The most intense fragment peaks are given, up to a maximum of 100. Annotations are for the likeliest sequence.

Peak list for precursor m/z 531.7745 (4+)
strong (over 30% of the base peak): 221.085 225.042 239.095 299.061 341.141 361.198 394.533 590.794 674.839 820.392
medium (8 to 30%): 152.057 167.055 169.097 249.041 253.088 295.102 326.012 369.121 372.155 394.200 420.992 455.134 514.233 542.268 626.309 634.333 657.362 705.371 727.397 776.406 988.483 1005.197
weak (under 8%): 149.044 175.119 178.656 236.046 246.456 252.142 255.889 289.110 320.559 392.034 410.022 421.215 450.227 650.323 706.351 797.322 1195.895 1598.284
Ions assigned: {"y1 +R": 175.119, "y2 +W": 361.198, "y8++": 542.268, "y9++ +P": 590.794, "y9+++": 394.200, "y10++ +A": 626.309, "y11++ +P": 674.839, "y11+++": 450.227, "b7": 634.333, "b8 +A": 705.371, "b9 +A": 776.406, "y9+++ isotope": 394.533}
Suggested sequence: SAPHGLAAAPAPPERPQDWR
Assignment confidence: 90%
Could also be: none close
PTMs: none
Formula: C94H142N30O27
Calculated monoisotopic mass: 2123.0661 Da
Backbone bonds with an ion: 8 of 19
Source protein: Penicillin-binding protein (CCNA_01778, A0A0H3C880)

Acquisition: The biological source of the sample is Caulobacter vibrioides NA1000. The sample: strain: NA1000; material: cells; genotype: wild type; time: exponential phase; medium: PYE; extract: SCX fraction, IMAC phosphopeptide enrichment. The protease used was trypsin. The mass spectrometer used was Q Exactive, with HCD as the fragmentation method.